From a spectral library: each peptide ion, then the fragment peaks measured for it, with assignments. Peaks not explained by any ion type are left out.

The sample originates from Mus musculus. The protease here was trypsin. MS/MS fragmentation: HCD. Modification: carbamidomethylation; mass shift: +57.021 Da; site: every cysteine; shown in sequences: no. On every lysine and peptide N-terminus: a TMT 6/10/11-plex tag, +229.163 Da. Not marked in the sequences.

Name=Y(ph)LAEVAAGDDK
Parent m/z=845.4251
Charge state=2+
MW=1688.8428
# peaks
299.170, 100 [int(VAAG)]
230.169, 91 [whole tag]
491.301, 60 [y2]
376.273, 57 [y1]
657.315, 53 [b3]
136.075, 51 [imm(Y)]
885.432, 31 [b5]
786.358, 27 [b4]
102.055, 24 [imm(E)]
805.419, 19 [y6]
473.198, 19 [b1]
Estimated confidence: 0.99

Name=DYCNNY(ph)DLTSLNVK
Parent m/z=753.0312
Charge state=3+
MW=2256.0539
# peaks
376.275, 100 [y1]
589.387, 84 [y3]
216.042, 56 [imm(Y(ph))]
230.170, 53 [whole tag]
1254.431, 49 [b7]
475.343, 43 [y2]
668.290, 36 [b3]
508.259, 35 [b2]
789.504, 31 [y5]
345.196, 28 [b1]
896.378, 25 [b5]
702.470, 23 [y4]
782.336, 23 [b4]
890.551, 17 [y6]
136.076, 17 [imm(Y)]
1139.405, 14 [b6]
572.361, 13 [y3-17]
201.123, 12 [int(SL)]
640.296, 12 [a3]
173.128, 12 [int(SL-28)]
1237.409, 11 [b7-17]
480.265, 8 [a2]
171.076, 7 [int(TS-18)]
879.354, 7 [b5-17]
473.105, 7 [int(NY(ph)D)]
772.475, 6 [y5-17]
1367.507, 5 [b8]
868.383, 5 [a5]
358.079, 5 [int(NY(ph))]
587.151, 5 [int(NNY(ph)D)]
228.134, 4 [int(LN)]
873.521, 4 [y6-17]
215.139, 4 [int(LT)]
183.113, 4 [int(SL-18)]
1122.378, 4 [b6-17]
685.445, 4 [y4-17]
133.043, 3 [imm(C(cam))]
312.155, 3 [int(DLT-18)]
189.087, 3 [int(TS)]
330.084, 3 [int(NY(ph)-28)]
1339.518, 3 [a8]
1236.423, 3 [b7-18]
315.166, 3 [int(SLN)]
161.092, 3 [int(TS-28)]
229.118, 3 [int(DL)]
330.164, 3 [int(DLT)]
1118.659, 2 [y8]
187.144, 2 [int(LT-28)]
Estimated confidence: 0.99

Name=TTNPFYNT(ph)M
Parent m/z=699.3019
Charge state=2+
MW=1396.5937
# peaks
546.306, 100 [b3]
136.075, 41 [imm(Y)]
790.425, 38 [b5]
762.432, 31 [a5]
347.137, 22 [y3-98]
198.087, 14 [int(TN-18)]
233.094, 14 [y2-98]
925.491, 13 [a6]
432.264, 13 [b2]
120.080, 12 [imm(F)]
230.169, 12 [whole tag]
518.312, 12 [a3]
643.359, 11 [b4]
331.216, 10 [b1]
104.053, 9 [imm(M)]
1067.537, 9 [b7]
217.132, 9 [int(PF-28)]
953.488, 8 [b6]
245.127, 6 [int(PF)]
528.295, 6 [b3-18]
150.058, 4 [y1]
278.112, 3 [int(YN)]
615.365, 2 [a4]
510.199, 2 [y4-98]
414.252, 1 [b2-18]
522.233, 1 [int(NPFY)]
404.269, 1 [a2]
773.405, 1 [b5-17]
303.222, 1 [a1]
216.097, 1 [int(TN)]
Estimated confidence: 0.99

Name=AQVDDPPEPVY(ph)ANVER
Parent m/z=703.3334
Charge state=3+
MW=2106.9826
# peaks
758.384, 100 [b5]
1027.456, 47 [y8]
514.233, 37 [y8(2+)]
831.337, 23 [y6]
429.264, 21 [b2]
643.359, 20 [b4]
169.133, 18 [int(PV-28)]
230.169, 17 [whole tag]
175.118, 16 [y1]
227.102, 12 [int(PE)]
197.128, 12 [int(PV)]
930.402, 11 [y7]
101.071, 11 [imm(Q)]
324.154, 11 [int(PPE)]
528.333, 10 [b3]
301.206, 10 [b1]
1253.552, 9 [y10]
588.306, 8 [y5]
199.107, 8 [int(PE-28)]
855.438, 8 [b6]
201.123, 8 [int(VE-28)]
740.376, 8 [b5-18]
102.055, 7 [imm(E)]
1138.496, 7 [y9-18]
136.075, 6 [imm(Y)]
440.156, 6 [int(PVY(ph))]
195.112, 5 [int(PP)]
675.804, 5 [y11(2+)]
216.041, 4 [imm(Y(ph))]
304.160, 4 [y2]
625.237, 2 [int(PVY(ph)AN)]
211.107, 2 [int(VE-18)]
231.061, 2 [int(DD)]
1009.444, 2 [y8-18]
1081.532, 2 [b8]
724.300, 2 [int(PVY(ph)ANV)]
273.211, 2 [a1]
229.118, 2 [int(VE)]
1156.496, 2 [y9]
112.087, 2 [imm(R-17)]
401.271, 2 [a2]
1010.426, 2 [y8-17]
465.705, 1 [y7(2+)]
814.307, 1 [y6-17]
403.230, 1 [y3]
517.270, 1 [y4]
215.102, 1 [int(VD)]
186.086, 1 [int(AN)]
1053.535, 1 [a8]
Estimated confidence: 0.99

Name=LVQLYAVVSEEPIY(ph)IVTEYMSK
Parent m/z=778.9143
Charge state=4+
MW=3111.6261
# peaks
136.075, 100 [imm(Y)]
683.463, 58 [b4]
463.306, 53 [y2]
917.563, 50 [b6]
454.172, 45 [int(PIY(ph))]
594.347, 37 [y3]
757.409, 31 [y4]
376.274, 29 [y1]
570.380, 28 [b3]
987.499, 27 [y6]
1016.630, 26 [b7]
104.053, 26 [imm(M)]
230.170, 23 [whole tag]
846.526, 22 [b5]
567.257, 21 [int(PIY(ph)I)]
102.055, 19 [imm(E)]
886.452, 13 [y5]
1115.696, 12 [b8]
666.323, 11 [int(PIY(ph)IV)]
1086.569, 10 [y7]
101.071, 10 [imm(Q)]
1460.803, 6 [b11]
442.321, 6 [b2]
346.123, 6 [int(SEE)]
343.253, 5 [b1]
Estimated confidence: 0.95